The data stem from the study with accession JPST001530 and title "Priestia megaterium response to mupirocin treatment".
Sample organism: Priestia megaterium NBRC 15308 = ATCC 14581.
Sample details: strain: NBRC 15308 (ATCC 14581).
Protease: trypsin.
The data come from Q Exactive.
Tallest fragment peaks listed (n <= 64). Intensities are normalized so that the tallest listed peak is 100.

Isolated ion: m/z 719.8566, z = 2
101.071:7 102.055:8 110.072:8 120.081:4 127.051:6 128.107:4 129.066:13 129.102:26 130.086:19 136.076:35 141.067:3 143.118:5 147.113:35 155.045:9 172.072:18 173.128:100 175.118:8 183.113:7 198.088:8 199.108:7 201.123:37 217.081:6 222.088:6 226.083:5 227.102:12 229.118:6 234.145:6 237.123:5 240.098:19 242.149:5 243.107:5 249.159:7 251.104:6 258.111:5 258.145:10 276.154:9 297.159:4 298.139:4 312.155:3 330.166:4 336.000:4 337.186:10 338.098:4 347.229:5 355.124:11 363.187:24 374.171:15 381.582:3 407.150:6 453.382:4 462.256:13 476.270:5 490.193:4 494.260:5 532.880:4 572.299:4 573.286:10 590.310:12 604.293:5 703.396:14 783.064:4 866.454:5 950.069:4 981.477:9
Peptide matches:
- SLEQDYLQVSEK	very strong
Cleavages seen: 10 of 11
From protein: Nuclease SbcCD subunit C (BG04_2934, A0A0B6ALL3)
Position in protein: 635-646
Protein's organism: Priestia megaterium
Order not shown by the fragments: S1-L2
Peak annotations:
| m/z | ion |
|---|---|
| 173.128 | a2 |
| 201.123 | b2 |
| 136.076 | imm Y |
| 147.113 | y1 |
| 129.102 | y1-H2O |
| 363.187 | y3 |
| 130.086 | y1-NH3 |
| 703.396 | y6 |
| 462.256 | y4 |
| 590.310 | y5 |
| 573.286 | y5-NH3 |
| 258.145 | y2-H2O |
| 276.154 | y2 |
| 981.477 | y8 |
| 102.055 | imm E |
| 183.113 | b2-H2O |
| 101.071 | imm Q |
| 217.081 | int SE |
| 242.149 | int LQ |
| 866.454 | y7 |
| 330.166 | b3 |
| 572.299 | y5-H2O |
| 312.155 | b3-H2O |